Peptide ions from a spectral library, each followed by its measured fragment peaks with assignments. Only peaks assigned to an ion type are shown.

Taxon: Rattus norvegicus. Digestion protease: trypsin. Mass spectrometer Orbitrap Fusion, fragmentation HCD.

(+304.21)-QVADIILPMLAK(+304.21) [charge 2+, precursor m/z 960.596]
229.100 116 [internal PM]; 305.214 321 [tag ion]; 342.185 146 [internal LPM]
405.278 194 [a(1)+]; 433.273 893 [b(1)+]; 451.320 663 [y(1)+]
504.346 101 [a(2)+]; 522.357 548 [y(2)+]; 532.341 322 [b(2)+]
603.378 312 [b(3)+]; 635.441 174 [y(3)+]; 718.405 1000 [b(4)+]
766.480 78 [y(4)+]; 803.495 101 [a(5)+]; 831.489 548 [b(5)+]
863.533 937 [y(5)+]; 916.574 71 [a(6)+]; 944.572 684 [b(6)+]
976.616 157 [y(6)+]; 1057.656 333 [b(7)+]; 1058.659 355 [b(7)+ 13C]
How sure: 99%

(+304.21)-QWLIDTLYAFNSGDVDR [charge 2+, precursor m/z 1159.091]
158.092 63 [y(1)-NH3+]; 175.119 576 [y(1)+]; 273.119 87 [y(2)-NH3+]
305.214 260 [tag ion]; 389.214 433 [y(3)+]; 405.278 305 [a(1)+]
433.273 1000 [b(1)+]; 591.357 210 [a(2)+]; 619.352 371 [b(2)+]
648.296 80 [y(6)+]; 704.440 118 [a(3)+]; 732.436 364 [b(3)+]
745.309 74 [y(7)-NH3+]; 762.339 63 [y(7)+]; 845.518 163 [b(4)+]
909.405 88 [y(8)+]; 960.546 278 [b(5)+]; 980.441 164 [y(9)+]
1061.594 86 [b(6)+]; 1143.505 106 [y(10)+]; 1150.582 96 [precursor-NH3++]
1174.673 79 [b(7)+]; 1337.746 76 [b(8)+]; 1357.636 362 [y(12)+]
1472.665 156 [y(13)+]; 1585.747 127 [y(14)+]; 1884.913 78 [y(16)+]
How sure: 99%

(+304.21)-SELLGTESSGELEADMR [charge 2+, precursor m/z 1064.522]
158.093 96 [y(1)-NH3+]; 175.119 291 [y(1)+]; 305.215 269 [tag ion]
306.160 1000 [y(2)+]; 392.246 166 [b(1)+]; 492.222 93 [y(4)+]
521.289 243 [b(2)+]; 606.379 93 [a(3)+]; 634.373 208 [b(3)+]
734.348 94 [y(6)+]; 747.458 136 [b(4)+]; 804.480 57 [b(5)+]
1055.516 102 [precursor-H2O++]; 1094.477 88 [y(10)+]; 1324.569 66 [y(12)+]
1381.586 147 [y(13)+]; 1494.672 106 [y(14)+]
How sure: 99%